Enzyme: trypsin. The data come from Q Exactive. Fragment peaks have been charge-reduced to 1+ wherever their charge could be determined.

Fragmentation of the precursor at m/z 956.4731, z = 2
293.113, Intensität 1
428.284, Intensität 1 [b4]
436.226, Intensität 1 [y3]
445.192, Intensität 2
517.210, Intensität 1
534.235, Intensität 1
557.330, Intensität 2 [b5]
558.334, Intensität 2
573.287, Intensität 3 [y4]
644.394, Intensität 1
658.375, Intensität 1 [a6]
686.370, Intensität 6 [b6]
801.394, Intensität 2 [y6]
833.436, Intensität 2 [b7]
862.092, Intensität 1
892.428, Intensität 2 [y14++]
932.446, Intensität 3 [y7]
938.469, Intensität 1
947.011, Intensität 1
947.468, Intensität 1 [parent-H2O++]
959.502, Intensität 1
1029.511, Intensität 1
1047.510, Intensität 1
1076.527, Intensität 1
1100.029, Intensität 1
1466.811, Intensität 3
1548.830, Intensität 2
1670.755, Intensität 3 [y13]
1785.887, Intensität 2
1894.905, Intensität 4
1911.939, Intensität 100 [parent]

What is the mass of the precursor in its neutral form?
With 1.00728 as the proton mass, (m/z − 1.00728) × 2 = 1910.932 Da.

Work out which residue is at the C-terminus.
Arginine, i.e. R.

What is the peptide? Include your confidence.
KLSVEEFFMDLHNFR (prob. 99%)

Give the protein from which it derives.
Protein diaphanous homolog 1 (DIAPH1, O60610), residues 1128 to 1142.

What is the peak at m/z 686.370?
Identity of m/z 686.370: b6 - the first 6 residues (KLSVEE), charge 1+.